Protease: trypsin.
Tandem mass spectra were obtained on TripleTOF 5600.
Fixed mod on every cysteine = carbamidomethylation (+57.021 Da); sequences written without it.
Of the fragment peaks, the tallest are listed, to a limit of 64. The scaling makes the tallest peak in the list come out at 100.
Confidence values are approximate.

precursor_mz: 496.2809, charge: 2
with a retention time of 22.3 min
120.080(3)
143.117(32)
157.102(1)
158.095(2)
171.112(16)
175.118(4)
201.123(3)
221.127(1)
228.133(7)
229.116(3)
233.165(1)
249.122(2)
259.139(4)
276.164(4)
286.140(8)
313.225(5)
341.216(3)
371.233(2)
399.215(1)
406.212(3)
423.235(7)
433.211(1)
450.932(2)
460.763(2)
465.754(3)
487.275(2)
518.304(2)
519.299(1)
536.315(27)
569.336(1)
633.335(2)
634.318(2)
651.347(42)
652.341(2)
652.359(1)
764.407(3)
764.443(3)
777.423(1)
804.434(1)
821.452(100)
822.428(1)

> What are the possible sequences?
AVGIDLFTR - near certain, 99%

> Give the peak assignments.
* 175.12 = y1+
* 276.16 = y2+
* 423.24 = y3+
* 536.32 = y4+
* 651.35 = y5+
* 764.44 = y6+
* 821.45 = y7+
* 460.76 = y8++
* 171.11 = b2+
* 228.13 = b3+
* 341.22 = b4+
* 569.34 = b6+
* 158.10 = y1-NH3+
* 259.14 = y2-NH3+
* 406.21 = y3-NH3+
* 518.30 = y4-H2O+
* 519.30 = y4-NH3+
* 633.34 = y5-H2O+
* 634.32 = y5-NH3+
* 804.43 = y7-NH3+
* 143.12 = a2+
* 313.23 = a4+
* 487.28 = prec-H2O++
* 201.12 = ID-CO internal
* 221.13 = FT-CO internal
* 229.12 = ID internal
* 249.12 = FT internal
* 286.14 = GID internal
* 120.08 = immonium F

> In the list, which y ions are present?
y1, y2, y3, y4, y5, y6, y7 and y8.